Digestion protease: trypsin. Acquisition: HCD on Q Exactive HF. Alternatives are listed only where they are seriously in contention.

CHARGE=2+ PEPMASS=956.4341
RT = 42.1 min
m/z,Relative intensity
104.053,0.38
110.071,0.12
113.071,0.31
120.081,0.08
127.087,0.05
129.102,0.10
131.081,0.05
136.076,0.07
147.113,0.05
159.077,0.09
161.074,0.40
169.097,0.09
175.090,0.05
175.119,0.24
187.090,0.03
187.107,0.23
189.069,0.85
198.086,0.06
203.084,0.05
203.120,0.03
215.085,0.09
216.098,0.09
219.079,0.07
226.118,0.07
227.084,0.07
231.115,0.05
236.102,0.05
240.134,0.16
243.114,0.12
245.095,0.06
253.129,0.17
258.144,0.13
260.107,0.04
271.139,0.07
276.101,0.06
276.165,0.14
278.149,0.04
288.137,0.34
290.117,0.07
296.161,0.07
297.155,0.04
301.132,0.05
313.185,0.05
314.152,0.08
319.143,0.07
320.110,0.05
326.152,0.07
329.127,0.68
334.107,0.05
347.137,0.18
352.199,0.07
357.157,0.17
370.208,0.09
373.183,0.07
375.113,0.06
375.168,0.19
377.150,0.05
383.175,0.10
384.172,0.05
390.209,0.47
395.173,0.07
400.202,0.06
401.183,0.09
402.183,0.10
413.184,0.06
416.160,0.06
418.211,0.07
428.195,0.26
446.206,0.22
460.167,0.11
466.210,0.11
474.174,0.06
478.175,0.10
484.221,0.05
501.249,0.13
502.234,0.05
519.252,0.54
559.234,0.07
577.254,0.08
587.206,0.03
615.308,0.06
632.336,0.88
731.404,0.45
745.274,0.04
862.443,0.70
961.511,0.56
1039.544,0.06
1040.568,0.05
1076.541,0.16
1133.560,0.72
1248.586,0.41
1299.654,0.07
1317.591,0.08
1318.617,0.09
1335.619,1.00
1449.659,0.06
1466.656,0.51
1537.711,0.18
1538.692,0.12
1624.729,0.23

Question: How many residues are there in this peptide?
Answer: Residues: 18.

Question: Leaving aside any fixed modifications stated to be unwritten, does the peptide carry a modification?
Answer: Yep: oxidation on M6.

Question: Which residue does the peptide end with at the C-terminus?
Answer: Arginine, symbol R.

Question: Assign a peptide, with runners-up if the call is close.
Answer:
1. GMVSAM[+15.9949]GEGDVMVLENTR (confidence 0.99)

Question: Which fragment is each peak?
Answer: imm. M = 104.053 | SA-CO internal = 131.081 | SA internal = 159.077 | a2 = 161.074 | VS-H2O internal = 169.097 | y1 = 175.119 | VS internal = 187.107 | b2 = 189.069 | NT-H2O internal = 198.086 | MV-CO internal = 203.120 | NT internal = 216.098 | AM[+15.9949] internal = 219.079 | MV internal = 231.115 | VSA-H2O internal = 240.134 | VSA internal = 258.144 | AM[+15.9949]G internal = 276.101 | y2 = 276.165 | b3 = 288.137 | M[+15.9949]GE internal = 334.107 | b4-H2O = 357.157 | y3-NH3 = 373.183 | b4 = 375.168 | y3 = 390.209 | a5 = 418.211 | b5-H2O = 428.195 | b5 = 446.206 | y4 = 519.252 | y5-NH3 = 615.308 | y5 = 632.336 | y6 = 731.404 | y7 = 862.443 | y8 = 961.511 | y9 = 1076.541 | y10 = 1133.560 | y13 = 1466.656 | y15 = 1624.729

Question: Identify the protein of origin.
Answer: Phosphoglycerate kinase (PCOR1329_LOCUS32853, A0ABN9SV31, Prorocentrum cordatum), residues 166 to 183.

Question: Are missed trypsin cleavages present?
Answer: No missed sites.

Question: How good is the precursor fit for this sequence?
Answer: Expected m/z 956.4341; deviation 0.0 ppm.

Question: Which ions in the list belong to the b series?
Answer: b2, b3, b4 and b5.